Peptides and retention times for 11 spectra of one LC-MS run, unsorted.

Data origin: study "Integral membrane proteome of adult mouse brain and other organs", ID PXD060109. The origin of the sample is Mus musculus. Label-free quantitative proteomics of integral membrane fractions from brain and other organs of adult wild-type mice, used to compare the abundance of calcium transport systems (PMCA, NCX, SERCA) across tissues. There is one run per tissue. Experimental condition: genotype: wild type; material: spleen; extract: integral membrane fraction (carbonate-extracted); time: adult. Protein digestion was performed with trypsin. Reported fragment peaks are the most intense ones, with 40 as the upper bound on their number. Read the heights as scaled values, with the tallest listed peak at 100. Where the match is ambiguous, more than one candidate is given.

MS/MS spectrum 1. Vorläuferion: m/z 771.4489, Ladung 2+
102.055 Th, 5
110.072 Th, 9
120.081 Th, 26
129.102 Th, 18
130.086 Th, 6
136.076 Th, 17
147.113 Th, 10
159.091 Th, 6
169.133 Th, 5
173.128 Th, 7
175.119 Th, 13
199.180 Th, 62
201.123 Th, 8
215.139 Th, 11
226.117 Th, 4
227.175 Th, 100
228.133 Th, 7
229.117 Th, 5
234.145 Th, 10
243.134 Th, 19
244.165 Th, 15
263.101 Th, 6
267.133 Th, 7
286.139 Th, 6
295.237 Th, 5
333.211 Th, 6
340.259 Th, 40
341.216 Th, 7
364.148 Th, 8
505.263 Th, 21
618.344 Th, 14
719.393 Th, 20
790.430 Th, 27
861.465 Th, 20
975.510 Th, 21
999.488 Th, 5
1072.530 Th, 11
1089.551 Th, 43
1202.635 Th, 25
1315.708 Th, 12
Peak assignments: 147.113 is y(1), 234.145 is y(2), 333.211 is y(3), 505.263 is y(5), 618.344 is y(6), 719.393 is y(7), 790.430 is y(8), 861.465 is y(9), 975.510 is y(10), 1089.551 is y(11), 1202.635 is y(12), 1315.708 is y(13), 227.175 is b(2), 340.259 is b(3), 129.102 is y(1)-18, 130.086 is y(1)-17, 1072.530 is y(11)-17, 199.180 is a(2), 215.139 is internal TL, 228.133 is internal IN, 286.139 is internal LGD, 341.216 is internal LIN
Suggested sequence: LLLINNAATLGDVSK (0.99)
tR = 107.8 min

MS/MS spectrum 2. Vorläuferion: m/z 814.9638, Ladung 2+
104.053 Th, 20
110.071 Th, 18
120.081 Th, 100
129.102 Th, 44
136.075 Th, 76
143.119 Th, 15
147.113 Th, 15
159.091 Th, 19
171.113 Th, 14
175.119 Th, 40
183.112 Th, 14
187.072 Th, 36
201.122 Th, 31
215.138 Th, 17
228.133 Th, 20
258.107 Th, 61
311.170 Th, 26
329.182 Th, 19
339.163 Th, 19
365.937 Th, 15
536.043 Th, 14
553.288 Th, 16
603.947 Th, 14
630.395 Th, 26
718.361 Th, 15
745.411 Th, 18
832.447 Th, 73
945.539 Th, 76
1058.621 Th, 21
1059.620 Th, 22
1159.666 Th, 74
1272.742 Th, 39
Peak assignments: 175.119 is y(1), 630.395 is y(6), 745.411 is y(7), 832.447 is y(8), 945.539 is y(9), 1058.621 is y(10), 1159.666 is y(11), 1272.742 is y(12), 187.072 is b(2), 258.107 is b(3), 339.163 is b(4)-18, 553.288 is b(6)-18, 143.119 is internal AV-28, 171.113 is internal AV, 183.112 is internal LS-18, 201.122 is internal LS, 215.138 is internal LT, 228.133 is internal GAV, 1059.620 is y(10) M+1
Suggested sequence: EGAVLTLLSDIASALR (0.99)
tR = 148.9 min

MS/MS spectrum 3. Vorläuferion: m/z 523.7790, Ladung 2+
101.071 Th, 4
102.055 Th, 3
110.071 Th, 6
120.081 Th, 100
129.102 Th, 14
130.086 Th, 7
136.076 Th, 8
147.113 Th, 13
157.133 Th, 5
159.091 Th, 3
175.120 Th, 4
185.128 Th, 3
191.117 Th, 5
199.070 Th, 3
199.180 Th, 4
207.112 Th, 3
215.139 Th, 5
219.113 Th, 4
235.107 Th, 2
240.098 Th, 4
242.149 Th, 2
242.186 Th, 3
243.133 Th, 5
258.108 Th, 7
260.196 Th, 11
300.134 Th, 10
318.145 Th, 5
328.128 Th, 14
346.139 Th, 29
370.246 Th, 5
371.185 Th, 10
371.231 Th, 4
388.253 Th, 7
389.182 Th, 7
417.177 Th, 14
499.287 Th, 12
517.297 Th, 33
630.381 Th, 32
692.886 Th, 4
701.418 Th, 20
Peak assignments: 147.113 is y(1), 260.196 is y(2), 388.253 is y(3), 517.297 is y(4), 630.381 is y(5), 701.418 is y(6), 199.070 is b(2), 346.139 is b(3), 417.177 is b(4), 129.102 is y(1)-18, 130.086 is y(1)-17, 242.186 is y(2)-18, 370.246 is y(3)-18, 371.231 is y(3)-17, 499.287 is y(4)-18, 328.128 is b(3)-18, 318.145 is a(3), 389.182 is a(4), 157.133 is internal AL-28, 185.128 is internal AL, 191.117 is internal FA-28, 207.112 is internal SF-28, 215.139 is internal LE-28, 219.113 is internal FA, 235.107 is internal SF, 240.098 is internal EQ-18, 242.149 is internal QL, 243.133 is internal LE, 258.108 is internal EQ, 101.071 is imm. Q, 102.055 is imm. E, 120.081 is imm. F
Suggested sequence: (-17.03)-QSFALEQLK (0.99)
tR = 104.8 min

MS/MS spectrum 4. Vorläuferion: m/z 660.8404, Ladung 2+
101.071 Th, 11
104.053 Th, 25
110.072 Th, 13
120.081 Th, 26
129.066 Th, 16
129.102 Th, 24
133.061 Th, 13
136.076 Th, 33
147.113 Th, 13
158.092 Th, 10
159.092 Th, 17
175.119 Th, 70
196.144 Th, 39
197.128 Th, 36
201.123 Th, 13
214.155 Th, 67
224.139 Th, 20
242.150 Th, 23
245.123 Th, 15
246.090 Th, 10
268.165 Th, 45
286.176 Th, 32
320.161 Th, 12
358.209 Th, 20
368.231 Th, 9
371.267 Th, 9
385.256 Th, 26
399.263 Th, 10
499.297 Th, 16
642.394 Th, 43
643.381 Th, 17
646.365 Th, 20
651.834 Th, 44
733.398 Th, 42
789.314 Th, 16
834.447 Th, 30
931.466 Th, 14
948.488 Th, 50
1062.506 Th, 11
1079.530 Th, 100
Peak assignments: 175.119 is y(1), 385.256 is y(3), 499.297 is y(4), 646.365 is y(5), 733.398 is y(6), 834.447 is y(7), 948.488 is y(8), 1079.530 is y(9), 242.150 is b(2), 158.092 is y(1)-17, 368.231 is y(3)-17, 931.466 is y(8)-17, 1062.506 is y(9)-17, 224.139 is b(2)-18, 101.071 is a(1), 214.155 is a(2), 651.834 is prec-18^2, 246.090 is internal MN, 104.053 is imm. M, 120.081 is imm. F
Suggested sequence: QIMNTSFNPLR (0.99)
tR = 93.8 min

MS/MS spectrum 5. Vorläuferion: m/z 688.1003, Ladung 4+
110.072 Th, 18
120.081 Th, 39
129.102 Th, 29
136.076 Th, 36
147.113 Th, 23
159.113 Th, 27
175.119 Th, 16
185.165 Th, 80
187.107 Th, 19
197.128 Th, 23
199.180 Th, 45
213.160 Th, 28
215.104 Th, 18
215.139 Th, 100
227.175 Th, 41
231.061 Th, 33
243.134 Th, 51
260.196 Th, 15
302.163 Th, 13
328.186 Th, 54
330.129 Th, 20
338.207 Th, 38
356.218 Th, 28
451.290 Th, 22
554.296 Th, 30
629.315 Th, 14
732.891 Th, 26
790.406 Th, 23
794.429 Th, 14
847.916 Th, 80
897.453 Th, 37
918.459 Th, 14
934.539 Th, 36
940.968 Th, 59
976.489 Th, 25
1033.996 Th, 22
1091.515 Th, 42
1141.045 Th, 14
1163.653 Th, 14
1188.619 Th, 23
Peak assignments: 147.113 is y(1), 260.196 is y(2), 794.429 is y(6), 1188.619 is y(9), 732.891 is y(11)^2, 790.406 is y(12)^2, 847.916 is y(13)^2, 897.453 is y(14)^2, 940.968 is y(15)^2, 976.489 is y(16)^2, 1033.996 is y(17)^2, 1091.515 is y(18)^2, 1141.045 is y(19)^2, 243.134 is b(2), 356.218 is b(3), 129.102 is y(1)-18, 338.207 is b(3)-18, 451.290 is b(4)-18, 215.139 is a(2), 159.113 is internal SV-28, 185.165 is internal LV-28, 187.107 is internal SV, 199.180 is internal II-28, 213.160 is internal LV, 215.104 is internal VD, 227.175 is internal II, 231.061 is internal DD, 328.186 is internal LVD, 330.129 is internal VDD, 110.072 is imm. H, 136.076 is imm. Y
Suggested sequence: EIILVDDASVDDYLHEKLEEYIK (0.99)
tR = 135.3 min

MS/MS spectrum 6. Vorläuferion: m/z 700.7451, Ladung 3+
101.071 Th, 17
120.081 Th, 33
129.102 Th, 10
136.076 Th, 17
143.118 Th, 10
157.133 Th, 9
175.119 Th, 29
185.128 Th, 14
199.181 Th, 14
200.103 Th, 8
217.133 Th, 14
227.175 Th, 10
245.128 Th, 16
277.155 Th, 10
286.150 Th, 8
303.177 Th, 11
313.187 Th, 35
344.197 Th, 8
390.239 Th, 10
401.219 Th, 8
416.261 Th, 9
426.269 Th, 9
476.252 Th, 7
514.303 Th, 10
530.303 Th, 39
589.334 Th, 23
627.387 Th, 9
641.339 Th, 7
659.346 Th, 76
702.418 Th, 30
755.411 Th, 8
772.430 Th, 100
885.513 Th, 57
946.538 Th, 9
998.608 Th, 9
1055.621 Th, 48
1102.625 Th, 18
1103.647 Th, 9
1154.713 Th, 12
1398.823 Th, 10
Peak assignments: 175.119 is y(1), 303.177 is y(2), 416.261 is y(3), 530.303 is y(4), 659.346 is y(5), 772.430 is y(6), 885.513 is y(7), 1055.621 is y(9), 185.128 is b(2), 313.187 is b(3), 426.269 is b(4), 589.334 is b(5), 702.418 is b(6), 946.538 is b(8), 1102.625 is b(10), 286.150 is y(2)-17, 641.339 is y(5)-18, 755.411 is y(6)-17, 157.133 is a(2), 199.181 is internal LL-28, 200.103 is internal AQ, 217.133 is internal PF-28, 227.175 is internal LL, 245.128 is internal PF, 277.155 is internal LY, 344.197 is internal PFV, 390.239 is internal LYL, 401.219 is internal PFVG, 476.252 is internal AQLY, 514.303 is internal PFVGL, 627.387 is internal PFVGLL, 101.071 is imm. Q, 120.081 is imm. F, 136.076 is imm. Y
Suggested sequence: IAQLYLPFVGLLLENIQR (0.99)
tR = 148.6 min

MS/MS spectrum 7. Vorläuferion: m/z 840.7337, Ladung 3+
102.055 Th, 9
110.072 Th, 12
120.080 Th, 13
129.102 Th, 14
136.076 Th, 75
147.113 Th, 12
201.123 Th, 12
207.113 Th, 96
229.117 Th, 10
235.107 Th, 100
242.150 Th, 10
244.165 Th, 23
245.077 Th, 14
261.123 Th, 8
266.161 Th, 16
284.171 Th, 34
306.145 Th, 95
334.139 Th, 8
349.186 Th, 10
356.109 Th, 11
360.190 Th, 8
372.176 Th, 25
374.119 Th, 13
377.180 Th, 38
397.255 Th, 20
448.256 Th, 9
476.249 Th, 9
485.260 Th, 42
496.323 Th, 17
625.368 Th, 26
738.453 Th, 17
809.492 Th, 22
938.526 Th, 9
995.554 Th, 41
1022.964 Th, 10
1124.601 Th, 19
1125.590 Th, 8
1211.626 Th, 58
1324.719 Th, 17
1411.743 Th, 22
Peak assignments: 147.113 is y(1), 284.171 is y(2), 397.255 is y(3), 496.323 is y(4), 625.368 is y(5), 738.453 is y(6), 809.492 is y(7), 938.526 is y(8), 995.554 is y(9), 1124.601 is y(10), 1211.626 is y(11), 1324.719 is y(12), 1411.743 is y(13), 1022.964 is y(18)^2, 235.107 is b(2), 306.145 is b(3), 377.180 is b(4), 476.249 is b(5), 129.102 is y(1)-18, 266.161 is y(2)-18, 207.113 is a(2), 349.186 is a(4), 448.256 is a(5), 201.123 is internal SL, 229.117 is internal VE, 242.150 is internal AAV, 245.077 is internal ED, 356.109 is internal EED-18, 374.119 is internal EED, 102.055 is imm. E, 110.072 is imm. H, 136.076 is imm. Y
Suggested sequence: AYAAVEEDEMSLSEGEAIEVIHK (0.99)
tR = 111.4 min

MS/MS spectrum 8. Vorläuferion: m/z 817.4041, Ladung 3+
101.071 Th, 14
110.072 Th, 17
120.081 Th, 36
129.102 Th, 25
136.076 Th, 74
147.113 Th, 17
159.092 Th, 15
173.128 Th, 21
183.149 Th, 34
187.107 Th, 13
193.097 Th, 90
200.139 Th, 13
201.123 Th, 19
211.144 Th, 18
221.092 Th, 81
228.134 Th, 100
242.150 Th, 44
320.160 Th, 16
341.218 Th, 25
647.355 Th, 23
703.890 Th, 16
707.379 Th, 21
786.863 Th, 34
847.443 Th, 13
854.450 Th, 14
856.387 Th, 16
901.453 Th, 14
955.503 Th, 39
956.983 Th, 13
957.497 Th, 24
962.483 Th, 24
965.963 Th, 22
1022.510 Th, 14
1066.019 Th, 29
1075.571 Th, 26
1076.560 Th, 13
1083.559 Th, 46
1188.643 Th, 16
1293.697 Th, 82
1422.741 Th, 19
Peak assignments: 147.113 is y(1), 847.443 is y(7), 962.483 is y(8), 1075.571 is y(9), 1188.643 is y(10), 1422.741 is y(12), 901.453 is y(15)^2, 965.963 is y(16)^2, 1022.510 is y(17)^2, 1066.019 is y(18)^2, 221.092 is b(2), 320.160 is b(3), 129.102 is y(1)-18, 193.097 is a(2), 173.128 is internal SL-28, 187.107 is internal VS, 201.123 is internal SL, 120.081 is imm. F, 136.076 is imm. Y
Suggested sequence: GYVSLEDYTSFLIDKESENIK (0.99)
Probably co-isolated: INLPIQTFSALNFR/2 at m/z 817.46, with 228.134 is b(2), 341.218 is b(3), 707.379 is y(6), 854.450 is y(7), 955.503 is y(8), 1083.559 is y(9), 1293.697 is y(11)
tR = 134.2 min

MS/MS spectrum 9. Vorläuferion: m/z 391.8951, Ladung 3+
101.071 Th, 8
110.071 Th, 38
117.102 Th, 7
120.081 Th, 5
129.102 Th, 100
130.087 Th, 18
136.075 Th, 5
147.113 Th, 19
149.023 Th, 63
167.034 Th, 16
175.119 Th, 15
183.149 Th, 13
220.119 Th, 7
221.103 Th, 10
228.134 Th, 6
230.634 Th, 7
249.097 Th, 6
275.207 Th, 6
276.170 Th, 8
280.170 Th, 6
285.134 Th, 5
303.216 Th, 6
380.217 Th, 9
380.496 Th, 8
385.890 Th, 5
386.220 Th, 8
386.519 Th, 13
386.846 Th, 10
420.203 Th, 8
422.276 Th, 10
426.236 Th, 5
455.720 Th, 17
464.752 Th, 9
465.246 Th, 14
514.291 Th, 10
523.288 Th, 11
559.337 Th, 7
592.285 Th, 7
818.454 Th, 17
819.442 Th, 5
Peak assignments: 147.113 is y(1), 275.207 is y(2), 422.276 is y(3), 559.337 is y(4), 280.170 is y(4)^2, 818.454 is y(7), 523.288 is y(9)^2, 514.291 is b(5), 129.102 is y(1)-18, 130.087 is y(1)-17, 464.752 is y(8)-18^2, 465.246 is y(8)-17^2, 426.236 is b(4)-17, 385.890 is prec-18^3, 386.220 is prec-17^3, 101.071 is imm. Q, 110.071 is imm. H, 120.081 is imm. F
Suggested sequence: KVQSATHFKK (0.99)
tR = 14.0 min

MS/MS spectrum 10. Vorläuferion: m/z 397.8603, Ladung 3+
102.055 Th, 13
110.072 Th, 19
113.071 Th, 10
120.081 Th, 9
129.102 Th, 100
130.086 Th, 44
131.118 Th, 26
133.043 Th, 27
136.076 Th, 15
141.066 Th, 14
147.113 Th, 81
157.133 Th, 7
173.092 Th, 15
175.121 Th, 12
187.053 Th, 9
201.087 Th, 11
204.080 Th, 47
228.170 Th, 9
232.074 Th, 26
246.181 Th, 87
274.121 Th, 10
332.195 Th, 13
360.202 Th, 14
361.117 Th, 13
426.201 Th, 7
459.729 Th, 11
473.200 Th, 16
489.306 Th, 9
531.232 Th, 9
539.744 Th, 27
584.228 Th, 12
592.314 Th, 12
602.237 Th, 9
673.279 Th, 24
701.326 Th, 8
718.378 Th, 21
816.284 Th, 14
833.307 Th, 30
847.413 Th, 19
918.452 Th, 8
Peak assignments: 147.113 is y(1), 246.181 is y(2), 489.306 is y(4), 718.378 is y(6), 847.413 is y(7), 918.452 is y(8), 459.729 is y(8)^2, 539.744 is y(9)^2, 274.121 is b(2), 129.102 is y(1)-18, 130.086 is y(1)-17, 228.170 is y(2)-18, 531.232 is y(9)-17^2, 361.117 is internal C(+57.02)AE, 473.200 is internal NDKD, 102.055 is imm. E, 133.043 is imm. C(cam)
Suggested sequence: IC(+57.02)AENDKDVK (0.99)
tR = 21.9 min

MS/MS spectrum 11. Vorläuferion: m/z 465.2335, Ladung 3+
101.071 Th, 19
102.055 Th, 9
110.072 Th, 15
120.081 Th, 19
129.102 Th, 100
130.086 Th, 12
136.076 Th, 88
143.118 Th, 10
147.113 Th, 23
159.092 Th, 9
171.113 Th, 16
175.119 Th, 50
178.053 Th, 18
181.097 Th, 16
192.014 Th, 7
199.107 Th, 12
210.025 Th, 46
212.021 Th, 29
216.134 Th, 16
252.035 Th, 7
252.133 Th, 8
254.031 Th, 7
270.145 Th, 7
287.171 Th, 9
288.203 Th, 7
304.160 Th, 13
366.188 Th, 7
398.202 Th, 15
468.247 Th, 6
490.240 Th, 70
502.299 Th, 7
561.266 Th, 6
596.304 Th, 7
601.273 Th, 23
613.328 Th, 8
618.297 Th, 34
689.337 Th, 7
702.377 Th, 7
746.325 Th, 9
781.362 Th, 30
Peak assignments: 175.119 is y(1), 304.160 is y(2), 490.240 is y(3), 618.297 is y(4), 781.362 is y(5), 216.134 is b(2), 613.328 is b(6), 601.273 is y(4)-17, 199.107 is b(2)-17, 468.247 is b(5)-17, 596.304 is b(6)-17, 252.133 is internal PTA-18, 270.145 is internal PTA, 398.202 is internal PTAQ, 561.266 is internal PTAQY, 101.071 is imm. Q, 102.055 is imm. E, 136.076 is imm. Y, 159.092 is imm. W
Suggested sequence: SKPTAQYQWER (0.98)
tR = 49.7 min